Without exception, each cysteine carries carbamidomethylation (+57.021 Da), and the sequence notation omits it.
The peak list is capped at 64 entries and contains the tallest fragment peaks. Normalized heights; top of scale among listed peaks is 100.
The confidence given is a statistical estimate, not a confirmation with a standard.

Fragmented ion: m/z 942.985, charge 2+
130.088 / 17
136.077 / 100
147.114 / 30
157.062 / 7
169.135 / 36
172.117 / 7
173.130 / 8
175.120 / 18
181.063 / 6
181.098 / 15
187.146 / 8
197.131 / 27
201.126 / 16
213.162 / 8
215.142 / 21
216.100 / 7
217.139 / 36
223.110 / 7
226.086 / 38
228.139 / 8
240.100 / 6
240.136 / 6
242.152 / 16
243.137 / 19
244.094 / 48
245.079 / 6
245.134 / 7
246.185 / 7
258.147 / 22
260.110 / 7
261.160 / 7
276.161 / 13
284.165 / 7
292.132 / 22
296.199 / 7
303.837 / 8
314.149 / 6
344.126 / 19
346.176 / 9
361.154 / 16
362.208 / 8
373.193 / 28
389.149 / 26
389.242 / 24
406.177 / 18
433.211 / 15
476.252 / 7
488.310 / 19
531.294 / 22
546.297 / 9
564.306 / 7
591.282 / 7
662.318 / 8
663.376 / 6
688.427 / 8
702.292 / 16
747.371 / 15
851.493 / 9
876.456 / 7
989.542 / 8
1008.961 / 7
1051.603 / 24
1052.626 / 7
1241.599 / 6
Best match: ENYQNAISLYSLVIEK via the M+1 peak
Confidence in the match: 60%
Close rivals: ENYQN(deam)AISLYSLVIEK 25%
Peak assignments (first sequence): 147.114 [y1], 276.161 [y2], 389.242 [y3], 488.310 [y4], 688.427 [y6], 851.493 [y7], 1051.603 [y9], 244.094 [b2], 130.088 [y1-NH3], 258.147 [y2-H2O], 226.086 [b2-H2O], 389.149 [b3-H2O], 702.292 [b6-H2O], 216.100 [a2], 173.130 [int(IS-CO)], 201.126 [int(IS)], 213.162 [int(LV)], 215.142 [int(IE-CO)], 243.137 [int(IE)], 292.132 [int(YQ)], 314.149 [int(QNA)], 406.177 [int(NYQ)], 136.077 [imm Y]

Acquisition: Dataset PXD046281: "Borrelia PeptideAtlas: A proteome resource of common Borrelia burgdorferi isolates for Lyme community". The analysed material came from Borreliella burgdorferi. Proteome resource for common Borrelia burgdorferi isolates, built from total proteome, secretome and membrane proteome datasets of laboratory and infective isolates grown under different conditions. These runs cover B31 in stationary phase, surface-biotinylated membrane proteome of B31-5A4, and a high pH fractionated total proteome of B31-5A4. The sample: strain: B31; time: stationary phase; method: Q Exactive.